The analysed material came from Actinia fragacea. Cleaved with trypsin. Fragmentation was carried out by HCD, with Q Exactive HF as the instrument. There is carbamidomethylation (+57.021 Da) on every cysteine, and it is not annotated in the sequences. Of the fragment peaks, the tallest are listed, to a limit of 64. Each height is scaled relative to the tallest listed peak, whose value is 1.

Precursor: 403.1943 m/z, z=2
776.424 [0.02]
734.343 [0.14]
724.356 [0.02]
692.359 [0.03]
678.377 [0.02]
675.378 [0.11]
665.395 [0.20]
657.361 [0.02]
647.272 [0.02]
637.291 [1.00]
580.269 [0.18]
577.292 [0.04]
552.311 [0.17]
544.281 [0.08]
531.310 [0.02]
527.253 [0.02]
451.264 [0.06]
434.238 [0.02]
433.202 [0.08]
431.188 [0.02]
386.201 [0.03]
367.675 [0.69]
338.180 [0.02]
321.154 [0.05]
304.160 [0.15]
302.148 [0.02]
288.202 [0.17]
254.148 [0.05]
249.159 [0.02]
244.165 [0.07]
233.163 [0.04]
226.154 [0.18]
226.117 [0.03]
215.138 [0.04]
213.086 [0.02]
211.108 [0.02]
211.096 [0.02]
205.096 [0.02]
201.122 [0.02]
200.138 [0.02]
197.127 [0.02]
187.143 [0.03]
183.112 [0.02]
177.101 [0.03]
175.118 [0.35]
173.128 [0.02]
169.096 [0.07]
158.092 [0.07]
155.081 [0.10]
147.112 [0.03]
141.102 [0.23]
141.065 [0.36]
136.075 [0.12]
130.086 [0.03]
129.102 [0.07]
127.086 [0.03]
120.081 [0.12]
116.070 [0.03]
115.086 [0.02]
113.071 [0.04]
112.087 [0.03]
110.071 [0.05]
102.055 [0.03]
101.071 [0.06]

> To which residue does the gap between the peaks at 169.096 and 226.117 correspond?
Taking the difference yields 57.021, in agreement with glycine (G), residue mass 57.021.

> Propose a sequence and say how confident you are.
APGFEER
Estimated probability: 0.99

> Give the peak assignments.
175.12 (y1), 304.16 (y2), 433.20 (y3), 580.27 (y4), 637.29 (y5), 734.34 (y6), 367.68 (y6^2), 169.10 (b2), 226.12 (b3), 158.09 (y1-NH3), 141.10 (a2), 127.09 (int(PG-CO)), 155.08 (int(PG)), 177.10 (int(GF-CO)), 205.10 (int(GF)), 302.15 (int(PGF)), 431.19 (int(PGFE)), 102.06 (imm(E)), 112.09 (imm(R-NH3)), 120.08 (imm(F))

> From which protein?
protein-ribulosamine 3-kinase (LOC116288769, A0A6P8H884, Actinia tenebrosa), residues 268 to 274.

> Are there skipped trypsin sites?
None were missed.

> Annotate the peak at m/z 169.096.
The ion observed at m/z 169.096 is b2. It represents the first 2 residues (AP), charge 1+.